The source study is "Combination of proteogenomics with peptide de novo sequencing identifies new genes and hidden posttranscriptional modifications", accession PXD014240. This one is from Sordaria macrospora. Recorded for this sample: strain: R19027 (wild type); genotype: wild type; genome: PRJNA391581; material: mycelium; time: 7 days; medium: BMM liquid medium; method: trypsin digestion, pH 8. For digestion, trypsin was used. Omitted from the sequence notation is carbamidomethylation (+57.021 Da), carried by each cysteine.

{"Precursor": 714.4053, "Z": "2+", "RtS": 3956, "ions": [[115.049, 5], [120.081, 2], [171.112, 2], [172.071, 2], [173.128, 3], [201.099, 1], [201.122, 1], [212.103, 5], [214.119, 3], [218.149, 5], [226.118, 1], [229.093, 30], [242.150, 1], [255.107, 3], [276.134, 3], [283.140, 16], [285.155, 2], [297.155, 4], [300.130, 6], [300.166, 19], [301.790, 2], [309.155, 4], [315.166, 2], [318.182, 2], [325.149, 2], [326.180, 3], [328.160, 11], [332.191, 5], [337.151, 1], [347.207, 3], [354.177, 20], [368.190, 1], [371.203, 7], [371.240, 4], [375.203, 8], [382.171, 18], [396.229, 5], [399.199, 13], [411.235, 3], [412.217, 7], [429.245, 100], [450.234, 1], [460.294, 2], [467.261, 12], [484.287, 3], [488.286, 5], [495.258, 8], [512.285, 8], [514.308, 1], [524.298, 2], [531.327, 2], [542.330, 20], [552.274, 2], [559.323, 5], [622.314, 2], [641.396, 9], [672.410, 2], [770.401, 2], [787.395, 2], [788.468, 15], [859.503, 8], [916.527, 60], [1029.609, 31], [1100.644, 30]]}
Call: GGNVALGAFVLPNAK
ID confidence: very high
Formula: C65H106N18O18; Theoretical neutral mass: 1426.7932 Da; Mass error: +2.0 ppm; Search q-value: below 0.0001; Source protein: Endonuclease (SMACR_00121, A0A8S8ZVN5); Location: 265-279; Protein's organism: Sordaria macrospora
Marked peaks:
m/z 115.05: b2
m/z 120.08: immonium F
m/z 171.11: VA internal
m/z 172.07: GN internal
m/z 201.10: a3
m/z 201.12: y2-NH3
m/z 212.10: PN internal
m/z 214.12: NV internal
m/z 218.15: y2
m/z 229.09: b3
m/z 242.15: ALG internal
m/z 276.13: GAF internal
m/z 283.14: PNA internal
m/z 285.16: NVA internal
m/z 300.17: a4
m/z 315.17: y3-NH3
m/z 318.18: AFV internal
m/z 328.16: b4
m/z 332.19: y3
m/z 371.20: a5
m/z 375.20: GAFV internal
m/z 382.17: b5-NH3
m/z 399.20: b5
m/z 411.24: y4-H2O
m/z 412.22: y4-NH3
m/z 429.25: y4
m/z 484.29: a6
m/z 495.26: b6-NH3
m/z 512.29: b6
m/z 542.33: y5
m/z 552.27: b7-NH3
m/z 641.40: y6
m/z 788.47: y7
m/z 859.50: y8
m/z 916.53: y9
m/z 1029.61: y10
m/z 1100.64: y11